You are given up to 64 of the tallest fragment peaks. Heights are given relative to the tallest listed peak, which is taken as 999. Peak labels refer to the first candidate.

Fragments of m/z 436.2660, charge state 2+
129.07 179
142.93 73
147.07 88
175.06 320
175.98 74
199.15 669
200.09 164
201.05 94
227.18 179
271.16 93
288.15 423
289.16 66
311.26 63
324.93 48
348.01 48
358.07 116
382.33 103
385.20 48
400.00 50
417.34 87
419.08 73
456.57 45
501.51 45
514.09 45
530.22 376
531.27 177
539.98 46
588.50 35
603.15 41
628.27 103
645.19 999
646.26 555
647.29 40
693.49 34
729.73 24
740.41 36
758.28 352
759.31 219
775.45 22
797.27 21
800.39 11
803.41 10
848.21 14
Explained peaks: 175.06 = y1, 288.15 = y2, 417.34 = y3, 530.22 = y4, 645.19 = y5, 758.28 = y6, 227.18 = b2, 271.16 = y2-NH3, 628.27 = y5-NH3, 740.41 = y6-H2O, 199.15 = a2, 531.27 = y4 13C, 646.26 = y5 13C, 759.31 = y6 13C
Rank 1: IIDIELR [very strong]
Monoisotopic mass: 870.5175 Da | Precursor mass error: -0.0 ppm | Share of listed intensity explained: 73% | Precursor neutral mass: 870.517 Da

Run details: The biological source of the sample is Xenopus laevis. The proteins had been digested by trypsin. Fragmentation was carried out by HCD, with Orbitrap Fusion as the instrument. Expect fragment mass errors of up to 0.5 m/z.